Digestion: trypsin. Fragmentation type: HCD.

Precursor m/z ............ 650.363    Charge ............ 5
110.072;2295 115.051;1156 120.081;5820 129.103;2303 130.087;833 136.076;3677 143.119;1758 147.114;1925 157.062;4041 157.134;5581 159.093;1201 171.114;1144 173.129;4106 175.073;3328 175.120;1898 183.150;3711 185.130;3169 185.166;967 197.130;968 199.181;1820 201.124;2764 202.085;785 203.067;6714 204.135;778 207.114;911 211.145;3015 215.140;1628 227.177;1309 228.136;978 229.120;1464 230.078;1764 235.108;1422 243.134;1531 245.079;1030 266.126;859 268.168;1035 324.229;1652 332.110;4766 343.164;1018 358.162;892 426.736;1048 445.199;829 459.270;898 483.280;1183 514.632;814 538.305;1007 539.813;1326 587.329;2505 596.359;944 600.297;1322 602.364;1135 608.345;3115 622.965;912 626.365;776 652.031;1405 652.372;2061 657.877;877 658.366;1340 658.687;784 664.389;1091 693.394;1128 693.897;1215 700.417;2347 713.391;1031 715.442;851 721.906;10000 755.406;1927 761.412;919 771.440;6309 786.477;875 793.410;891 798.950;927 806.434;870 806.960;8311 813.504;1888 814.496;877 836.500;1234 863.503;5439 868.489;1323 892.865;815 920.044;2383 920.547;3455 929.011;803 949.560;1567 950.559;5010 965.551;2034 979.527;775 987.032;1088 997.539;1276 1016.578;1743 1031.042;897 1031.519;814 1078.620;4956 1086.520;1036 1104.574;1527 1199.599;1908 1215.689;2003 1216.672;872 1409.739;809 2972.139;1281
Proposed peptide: SDELEATRPSIPILLAVGAVHQHLIQNGLR, 0.99
Modifications: none
Formula: C143H239N43O43
Matched intensity: 64%
Bond coverage: 20 of 29
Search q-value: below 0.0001
Measured neutral mass: 3246.779 Da
Order not shown by the fragments: S1-D2, E5-S10, P12-I13, N27-L29
Annotated peaks:
imm. H 110.072
internal-AV-CO 143.119
internal-LA-CO 157.134
internal-AV 171.114
internal-SI-CO 173.129
a2 175.073
y1 175.120
internal-IP-CO 183.150
internal-LA 185.130
internal-IL-CO 199.181
internal-SI 201.124
b2 203.067
internal-IP 211.145
internal-EL-CO 215.140
internal-IL 227.177
internal-AVG 228.136
internal-EL 243.134
internal-DE 245.079
internal-HQ 266.126
internal-IPI 324.229
b3 332.110
internal-DEL 358.162
b4 445.199
y4 459.270
y14(3+) 514.632
y15(3+) 538.305
y9(2+) 539.813
y5 587.329
b11(2+) 600.297
y10(2+) 608.345
y11(2+) 657.877
y12(2+) 693.394
y12(2+) 13C 693.897
y6 700.417
y13-NH3(2+) 713.391
y13(2+) 721.906
y14(2+) 771.440
y15(2+) 806.960
y7 813.504
y16(2+) 863.503
y17(2+) 920.044
y17(2+) 13C 920.547
y8 950.559
y9 1078.620
b10 1086.520
b11 1199.599
y10 1215.689
b13 1409.739